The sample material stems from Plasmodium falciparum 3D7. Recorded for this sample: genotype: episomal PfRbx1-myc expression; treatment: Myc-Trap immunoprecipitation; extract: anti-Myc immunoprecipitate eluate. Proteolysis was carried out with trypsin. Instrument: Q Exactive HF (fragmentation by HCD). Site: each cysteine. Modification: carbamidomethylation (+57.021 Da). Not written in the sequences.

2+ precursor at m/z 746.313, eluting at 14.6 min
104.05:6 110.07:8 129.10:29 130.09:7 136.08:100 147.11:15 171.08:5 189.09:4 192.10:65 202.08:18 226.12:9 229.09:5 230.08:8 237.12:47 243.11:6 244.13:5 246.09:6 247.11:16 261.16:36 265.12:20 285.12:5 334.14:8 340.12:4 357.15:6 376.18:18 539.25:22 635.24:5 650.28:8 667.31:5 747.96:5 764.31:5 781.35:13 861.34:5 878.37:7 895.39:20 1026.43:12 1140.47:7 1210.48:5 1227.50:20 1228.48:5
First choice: YTSNMNNQYDNK, 0.99
Modified residues: none
Monoisotopic mass: 1490.6096 Da
Matched intensity: 81%
Cleavages seen: 10 of 11
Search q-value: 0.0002
Protein match: Uncharacterized protein (PF3D7_0307700, O97255)
Protein's organism: Plasmodium falciparum
Fragment assignments:
104.05: imm(M)
129.10: y1-H2O
130.09: y1-NH3
136.08: imm(Y)
147.11: y1
171.08: internal-TS-H2O
189.09: internal-TS
202.08: internal-SN
229.09: internal-NN
230.08: internal-DN
237.12: a2
243.11: internal-NQ
244.13: y2-NH3
246.09: internal-NM
247.11: b2-H2O
261.16: y2
265.12: b2
334.14: b3-H2O
357.15: internal-NNQ
376.18: y3
539.25: y4
650.28: y5-NH3
667.31: y5
764.31: y6-NH3
781.35: y6
878.37: y7-NH3
895.39: y7
1026.43: y8
1140.47: y9
1210.48: y10-NH3
1227.50: y10